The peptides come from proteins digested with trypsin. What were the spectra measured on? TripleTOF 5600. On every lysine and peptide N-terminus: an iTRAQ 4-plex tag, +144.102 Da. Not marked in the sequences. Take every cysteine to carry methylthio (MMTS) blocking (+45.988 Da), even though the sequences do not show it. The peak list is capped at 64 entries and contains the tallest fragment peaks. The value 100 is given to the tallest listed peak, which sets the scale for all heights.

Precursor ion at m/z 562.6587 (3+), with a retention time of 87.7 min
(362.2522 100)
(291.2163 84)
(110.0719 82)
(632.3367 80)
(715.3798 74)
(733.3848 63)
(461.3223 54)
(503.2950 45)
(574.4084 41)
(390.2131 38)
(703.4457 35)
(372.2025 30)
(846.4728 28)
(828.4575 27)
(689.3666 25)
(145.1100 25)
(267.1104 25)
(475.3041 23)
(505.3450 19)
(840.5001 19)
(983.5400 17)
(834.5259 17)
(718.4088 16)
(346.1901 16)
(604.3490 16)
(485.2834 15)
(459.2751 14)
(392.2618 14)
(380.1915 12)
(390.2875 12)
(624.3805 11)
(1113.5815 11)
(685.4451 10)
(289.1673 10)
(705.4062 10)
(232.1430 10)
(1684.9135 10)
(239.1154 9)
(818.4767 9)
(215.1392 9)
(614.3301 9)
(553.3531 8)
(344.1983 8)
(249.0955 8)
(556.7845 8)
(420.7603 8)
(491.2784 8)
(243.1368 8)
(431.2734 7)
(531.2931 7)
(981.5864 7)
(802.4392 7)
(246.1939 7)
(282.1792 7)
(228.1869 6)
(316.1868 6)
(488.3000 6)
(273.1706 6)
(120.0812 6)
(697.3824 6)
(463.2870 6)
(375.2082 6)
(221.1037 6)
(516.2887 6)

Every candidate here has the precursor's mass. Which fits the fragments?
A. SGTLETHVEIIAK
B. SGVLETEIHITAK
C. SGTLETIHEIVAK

Answer: C
Matching the b and y ions to the spectrum gives 8 for A, 4 for B and 16 for C.

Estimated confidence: secure
Assigned peaks: 110.0719: imm H, 145.1100: tag ion, 215.1392: int(TL), 232.1430: b1, 239.1154: int(HE-CO), 243.1368: int(LE), 267.1104: int(HE), 289.1673: b2, 291.2163: y1, 362.2522: y2, 372.2025: b3-H2O, 380.1915: int(IHE), 390.2131: b3, 420.7603: y6^2, 461.3223: y3, 475.3041: a4, 485.2834: b4-H2O, 503.2950: b4, 556.7845: b9^2, 574.4084: y4, 604.3490: a5, 614.3301: b5-H2O, 632.3367: b5, 685.4451: y5-H2O, 689.3666: b12-H2O^2, 703.4457: y5, 715.3798: b6-H2O, 733.3848: b6, 818.4767: a7, 828.4575: b7-H2O, 840.5001: y6, 846.4728: b7, 983.5400: b8